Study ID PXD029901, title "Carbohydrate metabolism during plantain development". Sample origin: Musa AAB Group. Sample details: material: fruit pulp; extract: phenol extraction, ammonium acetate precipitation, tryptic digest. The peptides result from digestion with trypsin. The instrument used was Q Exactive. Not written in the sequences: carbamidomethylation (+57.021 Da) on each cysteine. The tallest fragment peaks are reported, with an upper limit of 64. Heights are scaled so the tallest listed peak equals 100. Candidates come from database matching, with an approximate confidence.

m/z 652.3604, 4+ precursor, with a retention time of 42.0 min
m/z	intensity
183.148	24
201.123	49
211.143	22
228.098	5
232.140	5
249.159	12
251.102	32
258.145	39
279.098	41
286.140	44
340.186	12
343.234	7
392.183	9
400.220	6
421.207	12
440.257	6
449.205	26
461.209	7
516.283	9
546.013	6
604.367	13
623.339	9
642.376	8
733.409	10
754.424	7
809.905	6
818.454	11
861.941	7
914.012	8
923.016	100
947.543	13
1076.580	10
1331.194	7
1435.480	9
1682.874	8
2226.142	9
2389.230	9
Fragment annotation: y16++ = 923.016, b2 = 201.123, int(GLD) = 286.140, int(DY) = 279.098, b3 = 258.145, int(DY-CO) = 251.102, int(GLDY) = 449.205, int(IP-CO) = 183.148, int(IP) = 211.143, y8 = 947.543, y5 = 604.367, int(PLE) = 340.186, y9 = 1076.580, y6 = 733.409, int(LDY) = 392.183, y16-H2O++ = 914.012
Assignment: SLGLDYIPLETSIKETIESLKEK
Confidence: 0.90
Close rivals: n/a
PTMs: none; Elemental formula: C117H196N26O40; Calculated mass: 2605.4102 Da; Precursor mass error: +0.9 ppm; Explained intensity: 73%; Cleavages seen: 7 of 22; Measured neutral mass: 2605.412 Da